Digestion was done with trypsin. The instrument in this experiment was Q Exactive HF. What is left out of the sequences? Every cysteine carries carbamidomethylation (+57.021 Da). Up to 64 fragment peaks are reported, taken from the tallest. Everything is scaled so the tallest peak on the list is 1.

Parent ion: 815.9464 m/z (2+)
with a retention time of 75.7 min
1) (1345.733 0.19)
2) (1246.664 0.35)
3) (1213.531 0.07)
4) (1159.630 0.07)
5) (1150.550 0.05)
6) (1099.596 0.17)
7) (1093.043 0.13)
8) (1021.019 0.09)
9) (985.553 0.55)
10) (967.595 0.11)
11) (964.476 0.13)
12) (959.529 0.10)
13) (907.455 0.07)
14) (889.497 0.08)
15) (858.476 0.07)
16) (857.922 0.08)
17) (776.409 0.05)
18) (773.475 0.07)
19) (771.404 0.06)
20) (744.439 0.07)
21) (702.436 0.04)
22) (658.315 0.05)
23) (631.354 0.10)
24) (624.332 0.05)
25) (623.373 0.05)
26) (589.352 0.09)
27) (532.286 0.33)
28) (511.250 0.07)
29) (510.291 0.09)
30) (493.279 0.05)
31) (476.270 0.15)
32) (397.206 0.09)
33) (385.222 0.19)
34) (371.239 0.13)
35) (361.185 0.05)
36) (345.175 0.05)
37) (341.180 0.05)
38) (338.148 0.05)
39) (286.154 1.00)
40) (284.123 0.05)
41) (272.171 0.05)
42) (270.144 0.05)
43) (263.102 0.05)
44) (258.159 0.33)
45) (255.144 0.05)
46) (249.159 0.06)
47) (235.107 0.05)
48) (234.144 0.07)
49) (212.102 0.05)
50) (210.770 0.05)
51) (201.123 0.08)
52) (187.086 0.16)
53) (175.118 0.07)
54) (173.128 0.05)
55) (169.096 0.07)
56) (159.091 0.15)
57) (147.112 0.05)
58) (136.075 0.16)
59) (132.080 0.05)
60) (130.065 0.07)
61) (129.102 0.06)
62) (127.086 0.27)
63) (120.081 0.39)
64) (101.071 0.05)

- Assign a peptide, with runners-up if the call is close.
  VWVFNPDALILESK
How sure: 99%
Other candidates: none

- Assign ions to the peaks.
  120.081 (immonium F) | 129.102 (y1-H2O) | 147.112 (y1) | 159.091 (immonium W) | 212.102 (NP internal) | 234.144 (y2) | 258.159 (a2) | 284.123 (PDA internal) | 286.154 (b2) | 345.175 (y3-H2O) | 361.185 (VFN internal) | 385.222 (b3) | 397.206 (PDAL internal) | 476.270 (y4) | 493.279 (y9++) | 510.291 (PDALI internal) | 532.286 (b4) | 589.352 (y5) | 623.373 (PDALIL internal) | 702.436 (y6) | 773.475 (y7) | 985.553 (y9) | 1099.596 (y10) | 1246.664 (y11) | 1345.733 (y12)